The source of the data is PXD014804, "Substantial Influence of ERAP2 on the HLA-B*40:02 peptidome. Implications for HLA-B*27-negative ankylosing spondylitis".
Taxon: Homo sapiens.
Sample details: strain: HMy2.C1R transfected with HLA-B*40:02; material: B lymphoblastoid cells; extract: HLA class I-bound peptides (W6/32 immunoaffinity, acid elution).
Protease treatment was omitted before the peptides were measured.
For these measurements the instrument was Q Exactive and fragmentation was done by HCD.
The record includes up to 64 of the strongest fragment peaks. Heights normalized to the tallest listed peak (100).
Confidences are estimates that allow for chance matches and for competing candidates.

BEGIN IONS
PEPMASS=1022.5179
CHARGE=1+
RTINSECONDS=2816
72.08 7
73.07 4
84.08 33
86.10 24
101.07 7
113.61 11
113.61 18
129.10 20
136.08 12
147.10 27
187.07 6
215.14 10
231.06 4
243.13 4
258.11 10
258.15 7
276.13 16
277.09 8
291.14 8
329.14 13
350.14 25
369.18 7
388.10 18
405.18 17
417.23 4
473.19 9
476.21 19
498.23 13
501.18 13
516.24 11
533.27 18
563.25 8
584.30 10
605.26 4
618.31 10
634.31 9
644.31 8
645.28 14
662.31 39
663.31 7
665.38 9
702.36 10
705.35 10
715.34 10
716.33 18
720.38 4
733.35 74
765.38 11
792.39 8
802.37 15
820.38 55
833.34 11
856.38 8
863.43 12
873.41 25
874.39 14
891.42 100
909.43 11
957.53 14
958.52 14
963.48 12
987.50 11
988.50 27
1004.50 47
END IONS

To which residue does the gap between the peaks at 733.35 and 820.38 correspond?
Between the peaks lies a gap of 87.03, matching serine (S), for which the residue mass is 87.03.

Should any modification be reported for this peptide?
No, nothing to report.

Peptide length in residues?
The peptide is 9 residues long.

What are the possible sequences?
KEFQEASAL
Probability: 99%
Close rivals: none found

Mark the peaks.
- 618.31: y6
- 765.38: y7
- 258.15: b2
- 533.27: b4
- 662.31: b5
- 733.35: b6
- 820.38: b7
- 891.42: b8
- 516.24: b4-NH3
- 644.31: b5-H2O
- 645.28: b5-NH3
- 715.34: b6-H2O
- 716.33: b6-NH3
- 802.37: b7-H2O
- 873.41: b8-H2O
- 874.39: b8-NH3
- 792.39: a7
- 863.43: a8
- 1004.50: precursor-H2O
- 258.11: int QE
- 276.13: int FQ
- 329.14: int QEA
- 405.18: int EFQ
- 476.21: int FQEA
- 84.08: imm. K-NH3
- 86.10: imm. L/I
- 101.07: imm. Q